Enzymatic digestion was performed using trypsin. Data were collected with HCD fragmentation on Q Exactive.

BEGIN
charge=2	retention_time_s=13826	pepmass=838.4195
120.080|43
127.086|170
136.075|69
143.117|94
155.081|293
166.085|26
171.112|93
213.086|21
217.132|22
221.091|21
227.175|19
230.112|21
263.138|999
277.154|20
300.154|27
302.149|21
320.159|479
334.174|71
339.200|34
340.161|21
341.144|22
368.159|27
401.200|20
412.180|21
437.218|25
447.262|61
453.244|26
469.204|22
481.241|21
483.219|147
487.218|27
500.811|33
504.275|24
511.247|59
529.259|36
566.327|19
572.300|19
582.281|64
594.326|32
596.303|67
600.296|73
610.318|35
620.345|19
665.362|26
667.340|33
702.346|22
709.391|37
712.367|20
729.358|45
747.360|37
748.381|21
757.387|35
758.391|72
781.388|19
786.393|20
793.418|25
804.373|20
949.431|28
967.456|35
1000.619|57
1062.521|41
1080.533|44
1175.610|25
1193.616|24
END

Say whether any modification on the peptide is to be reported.
No, nothing to report.

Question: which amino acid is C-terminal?
Phenylalanine [F].

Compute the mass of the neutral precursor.
Result 1674.824 Da; calc: (m/z − 1.00728) × 2.

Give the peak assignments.
y(1) +F: 166.09
y(2) +P: 263.14
y(3) +G: 320.16
y(4) +Y: 483.22
y(5) +L: 596.30
y(6) +L: 709.39
b(2) +GL: 171.11
b(3) +E: 300.15
b(4) +T: 401.20
b(6) +GA: 529.26
b(7) +A: 600.30
b(8) +F: 747.36
b(10) +GY: 967.46
b(11) +L: 1080.53
b(12) +L: 1193.62
y(3)-18: 302.15
b(6)-18: 511.25
b(7)-18: 582.28
b(8)-18: 729.36
b(10)-18: 949.43
b(11)-18: 1062.52
b(12)-18: 1175.61
a(2): 143.12
a(7): 572.30
int(GP-28): 127.09
int(GP): 155.08
int(GY): 221.09
int(LL): 227.18
int(TGA): 230.11
int(YL): 277.15
int(GYL): 334.17
int(FGY): 368.16
int(FGYL): 481.24
imm(F): 120.08
imm(Y): 136.08

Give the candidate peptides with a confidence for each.
1. GLETGAAFGYLLYGPF | 99%